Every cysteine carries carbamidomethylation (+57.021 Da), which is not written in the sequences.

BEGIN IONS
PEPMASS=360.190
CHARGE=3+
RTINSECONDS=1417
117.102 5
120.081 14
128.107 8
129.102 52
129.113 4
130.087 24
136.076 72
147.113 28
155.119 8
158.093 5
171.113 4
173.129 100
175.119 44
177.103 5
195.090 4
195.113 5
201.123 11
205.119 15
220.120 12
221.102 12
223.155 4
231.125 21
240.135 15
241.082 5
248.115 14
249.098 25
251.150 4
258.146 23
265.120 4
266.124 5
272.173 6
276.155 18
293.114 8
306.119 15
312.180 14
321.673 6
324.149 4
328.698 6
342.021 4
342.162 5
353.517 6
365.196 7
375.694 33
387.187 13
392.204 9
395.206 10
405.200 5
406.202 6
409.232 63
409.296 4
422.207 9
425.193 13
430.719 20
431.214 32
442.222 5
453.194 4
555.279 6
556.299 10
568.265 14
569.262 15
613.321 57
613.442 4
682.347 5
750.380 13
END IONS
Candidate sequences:
1. TVQHGFPHR (99%)
Modifications: none
Monoisotopic mass: 1077.5468 Da
Intensity explained: 43%
Cleavages seen: 7 of 8
Precursor neutral mass: 1077.548 Da
Peak annotations:
- F immonium, 120.081
- R immonium, 129.113
- y1-NH3, 158.093
- a2, 173.129
- y1, 175.119
- b2, 201.123
- y3^2+, 205.119
- internal-QH, 266.124
- y2, 312.180
- internal-VQH, 365.196
- y6^2+, 375.694
- y3-NH3, 392.204
- y3, 409.232
- y7-NH3^2+, 431.214
- y4, 556.299
- y5, 613.321
- y6, 750.380

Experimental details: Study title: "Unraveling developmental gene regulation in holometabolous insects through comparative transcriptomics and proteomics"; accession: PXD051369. This sample is of Bombyx mori origin. Conditions of this sample: material: whole animal; time: pupa, day 3 post-pupation; stage: pupa. Proteins were proteolysed with trypsin. MS instrument: Orbitrap Exploris 480 | fragmentation: HCD.